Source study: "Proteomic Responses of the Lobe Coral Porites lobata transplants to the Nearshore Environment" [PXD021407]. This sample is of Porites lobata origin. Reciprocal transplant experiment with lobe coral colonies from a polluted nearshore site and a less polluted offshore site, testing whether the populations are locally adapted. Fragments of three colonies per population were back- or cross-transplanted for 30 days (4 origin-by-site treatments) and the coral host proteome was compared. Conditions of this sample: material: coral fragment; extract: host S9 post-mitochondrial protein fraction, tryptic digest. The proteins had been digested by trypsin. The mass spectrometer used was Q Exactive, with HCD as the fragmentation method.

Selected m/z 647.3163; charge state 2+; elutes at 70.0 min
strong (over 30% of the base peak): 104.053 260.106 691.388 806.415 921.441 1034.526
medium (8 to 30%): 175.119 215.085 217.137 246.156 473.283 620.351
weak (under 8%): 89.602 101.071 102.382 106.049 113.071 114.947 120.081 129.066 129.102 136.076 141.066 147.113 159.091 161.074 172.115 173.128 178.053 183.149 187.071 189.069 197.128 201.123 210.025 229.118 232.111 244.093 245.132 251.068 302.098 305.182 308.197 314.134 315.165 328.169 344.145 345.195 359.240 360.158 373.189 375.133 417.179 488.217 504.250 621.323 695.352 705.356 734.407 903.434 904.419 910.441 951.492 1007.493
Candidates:
#1 AGMLDDAFNLAR (secure)
Mods: none
Calculated monoisotopic mass: 1292.6183 Da
Precursor error: -0.2 ppm
Bond coverage: 10 of 11
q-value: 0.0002
From protein: Aminopeptidase (PLOB_00050106, A0ABN8Q337)
Protein's organism: Porites lobata
Residues the ladder does not order: A1-G2
Ion assignments: 175.119 [y1 +R]; 246.156 [y2 +A]; 359.240 [y3 +L]; 473.283 [y4 +N]; 620.351 [y5 +F]; 691.388 [y6 +A]; 806.415 [y7 +D]; 921.441 [y8 +D]; 1034.526 [y9 +L]; 129.066 [b2 +AG]; 260.106 [b3 +M]; 373.189 [b4 +L]; 488.217 [b5 +D]; 903.434 [y8-H2O]; 904.419 [y8-NH3]; 101.071 [a2]; 232.111 [a3]; 345.195 [a4]; 161.074 [GM-CO internal]; 187.071 [DA internal]; 189.069 [GM internal]; 201.123 [LD-CO internal]; 217.137 [ML-CO internal]; 229.118 [LD internal]; 245.132 [ML internal]; 302.098 [DDA internal]; 344.145 [LDD internal]; 360.158 [MLD internal]; 417.179 [GMLD internal]; 104.053 [M immonium]; 120.081 [F immonium]